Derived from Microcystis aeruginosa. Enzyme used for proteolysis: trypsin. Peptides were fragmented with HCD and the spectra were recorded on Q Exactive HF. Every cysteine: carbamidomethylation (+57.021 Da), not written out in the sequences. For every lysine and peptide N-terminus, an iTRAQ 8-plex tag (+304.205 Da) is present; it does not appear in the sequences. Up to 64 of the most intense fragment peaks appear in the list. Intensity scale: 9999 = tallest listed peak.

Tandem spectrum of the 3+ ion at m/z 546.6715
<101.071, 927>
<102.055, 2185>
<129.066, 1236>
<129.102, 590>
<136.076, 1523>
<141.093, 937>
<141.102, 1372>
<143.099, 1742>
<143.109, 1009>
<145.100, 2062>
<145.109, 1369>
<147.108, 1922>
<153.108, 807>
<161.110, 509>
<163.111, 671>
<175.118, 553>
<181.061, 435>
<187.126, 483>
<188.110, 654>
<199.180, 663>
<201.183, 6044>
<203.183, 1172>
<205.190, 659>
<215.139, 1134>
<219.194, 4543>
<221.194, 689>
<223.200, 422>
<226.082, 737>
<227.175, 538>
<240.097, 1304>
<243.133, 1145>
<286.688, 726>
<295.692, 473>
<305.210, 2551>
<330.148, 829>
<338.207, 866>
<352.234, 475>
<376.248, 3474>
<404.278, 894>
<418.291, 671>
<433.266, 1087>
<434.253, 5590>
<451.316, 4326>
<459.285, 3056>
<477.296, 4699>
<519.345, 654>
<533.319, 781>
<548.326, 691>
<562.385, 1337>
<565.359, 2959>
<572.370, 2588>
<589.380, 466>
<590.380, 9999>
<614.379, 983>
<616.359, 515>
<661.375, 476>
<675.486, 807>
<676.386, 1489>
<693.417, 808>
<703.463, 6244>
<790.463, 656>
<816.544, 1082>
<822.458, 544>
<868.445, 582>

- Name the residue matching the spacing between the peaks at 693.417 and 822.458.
  Peak-to-peak difference 129.041; matches glutamate (E), residue mass 129.043.

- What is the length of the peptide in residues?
  Length: 9 residues.

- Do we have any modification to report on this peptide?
  None to report.

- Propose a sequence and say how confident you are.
  ATLLLEQNK
Match confidence: 0.99

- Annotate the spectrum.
  Imm-Q at 101.071, Imm-E at 102.055, int(LL-CO) at 199.180, int(TL) at 215.139, int(LL) at 227.175, int(LE) at 243.133, intact tag at 305.210, b1 at 376.248, y1 at 451.316, b2-H2O at 459.285, b2 at 477.296, a3 at 562.385, y2 at 565.359, b3-H2O at 572.370, b3 at 590.380, y3-NH3 at 676.386, y3 at 693.417, b4 at 703.463, b5 at 816.544, y4 at 822.458

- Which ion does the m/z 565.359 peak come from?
  The signal at m/z 565.359 is annotated y2: the last 2 residues (NK), charge 1+.

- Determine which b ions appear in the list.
  b1, b2, b3, b4 and b5.

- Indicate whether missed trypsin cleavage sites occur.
  No, none.

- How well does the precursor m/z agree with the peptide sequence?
  The calculated m/z equals 546.6731; accordingly, the error equals -2.8 ppm.